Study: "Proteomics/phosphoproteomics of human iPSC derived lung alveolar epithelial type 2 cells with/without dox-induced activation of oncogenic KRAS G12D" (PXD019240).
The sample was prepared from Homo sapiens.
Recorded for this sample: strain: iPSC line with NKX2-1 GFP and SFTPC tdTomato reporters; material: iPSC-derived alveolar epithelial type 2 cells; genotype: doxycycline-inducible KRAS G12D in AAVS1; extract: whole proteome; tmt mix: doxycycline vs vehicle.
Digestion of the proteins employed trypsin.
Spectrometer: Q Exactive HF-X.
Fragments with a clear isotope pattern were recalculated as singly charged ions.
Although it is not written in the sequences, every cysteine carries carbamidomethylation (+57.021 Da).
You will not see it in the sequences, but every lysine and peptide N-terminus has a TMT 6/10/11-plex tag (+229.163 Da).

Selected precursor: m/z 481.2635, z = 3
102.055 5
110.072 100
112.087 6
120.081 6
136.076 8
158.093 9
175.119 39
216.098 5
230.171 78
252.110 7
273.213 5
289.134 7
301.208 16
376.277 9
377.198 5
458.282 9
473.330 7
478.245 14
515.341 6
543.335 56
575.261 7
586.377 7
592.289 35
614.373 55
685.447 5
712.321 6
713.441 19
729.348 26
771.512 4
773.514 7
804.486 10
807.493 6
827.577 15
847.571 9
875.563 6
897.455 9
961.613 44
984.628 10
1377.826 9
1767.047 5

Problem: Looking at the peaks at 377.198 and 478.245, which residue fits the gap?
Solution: Difference 101.047, in line with threonine (T) (residue mass 101.048).

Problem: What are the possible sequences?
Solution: AIEAVHNTAMR, probability 99%

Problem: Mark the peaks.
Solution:
  175.119 y1
  377.198 y3
  478.245 y4
  592.289 y5
  729.348 y6
  301.208 b1
  543.335 b3
  614.373 b4
  713.441 b5
  158.093 y1-NH3
  289.134 y2-NH3
  575.261 y5-NH3
  712.321 y6-NH3
  273.213 a1
  515.341 a3
  586.377 a4
  685.447 a5
  216.098 int. NT
  252.110 int. HN
  102.055 Imm-E
  110.072 Imm-H
  112.087 Imm-R-NH3
  230.171 tag ion

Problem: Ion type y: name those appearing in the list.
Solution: y1, y3, y4, y5 and y6.

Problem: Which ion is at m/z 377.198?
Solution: m/z: 377.198 | Ion: y3 | Description: the last 3 residues (AMR), charge 1+

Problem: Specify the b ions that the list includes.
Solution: b1, b3, b4 and b5.